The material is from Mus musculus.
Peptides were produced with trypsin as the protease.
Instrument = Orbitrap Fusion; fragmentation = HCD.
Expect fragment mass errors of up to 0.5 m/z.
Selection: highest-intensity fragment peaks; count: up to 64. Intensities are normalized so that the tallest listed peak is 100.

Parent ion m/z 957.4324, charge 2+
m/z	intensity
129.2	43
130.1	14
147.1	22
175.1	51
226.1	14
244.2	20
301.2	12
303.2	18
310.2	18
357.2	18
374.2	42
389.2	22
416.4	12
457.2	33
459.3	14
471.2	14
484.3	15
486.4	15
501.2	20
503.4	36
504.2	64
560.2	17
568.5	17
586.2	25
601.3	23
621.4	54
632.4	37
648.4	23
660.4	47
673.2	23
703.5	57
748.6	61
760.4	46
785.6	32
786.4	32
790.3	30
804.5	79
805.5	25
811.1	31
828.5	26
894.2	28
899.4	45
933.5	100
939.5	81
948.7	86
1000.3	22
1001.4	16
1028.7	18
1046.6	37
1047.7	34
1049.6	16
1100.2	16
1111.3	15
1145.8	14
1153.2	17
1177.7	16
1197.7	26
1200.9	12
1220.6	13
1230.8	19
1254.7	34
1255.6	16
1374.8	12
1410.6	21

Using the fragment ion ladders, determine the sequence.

Precursor m/z 957.4324 at 2+ works out to 1912.850 Da neutral mass.

y-ion ladder, read starting at the C-terminus, from H2O plus a proton (19.018):
y1 175.1: +156.1 = R
y2 303.2: +128.1 = K/Q
y3 374.2: +71.0 = A
y4 503.4: +129.2 = E
y5 632.4: +129.0 = E
y6 703.5: +71.1 = A
y7 804.5: +101.0 = T
y8 933.5: +129.0 = E
y9 1046.6: +113.1 = L/I
y(n) 1197.7: +151.1 = a gap (residues unknown)
y(n) 1254.7: +57.0 = G
y(n) 1410.6: +155.9 = a mass that would fit R, or G + V
Step from the final y ion to the whole peptide (MH+): 503.3 = a gap (residues unknown)

We read the b series from the N-terminus, starting from a proton (1.007):
b(n) 389.2: +388.2 = a gap (residues unknown)
b(n) 504.2: +115.0 = D
b(n) 660.4: +156.2 = a mass that would fit R, or G + V

That gives (388.2 Da)D(156.2 Da)G(151.1 Da)LETAEEA(K/Q)R; these steps do not settle the rest. Leu and Ile weigh the same, so both are written L.

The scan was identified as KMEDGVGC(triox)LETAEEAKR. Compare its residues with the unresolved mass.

KME accounts for the 388.2 gap (calc. 388.178).
GV accounts for the 156.2 gap (calc. 156.090).
C(triox) accounts for the 151.1 gap (calc. 150.994).
Its calculated mass is 1912.851 Da, and the precursor gives 1912.850.

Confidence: 90%
Assigned peaks:
  933.5 y8
  948.7 precursor-H2O++
  804.5 y7
  504.2 b4
  703.5 y6
  175.1 y1
  660.4 b6
  374.2 y3
  1046.6 y9
  632.4 y5
  503.4 y4
  1254.7 y11
  786.4 y7-H2O
  1197.7 y10
  805.5 y7 isotope
  389.2 b3
  1410.6 y13
  357.2 y3-NH3
  1028.7 y9-H2O
  303.2 y2
  1255.6 y11 isotope
  486.4 y4-NH3 or b4-H2O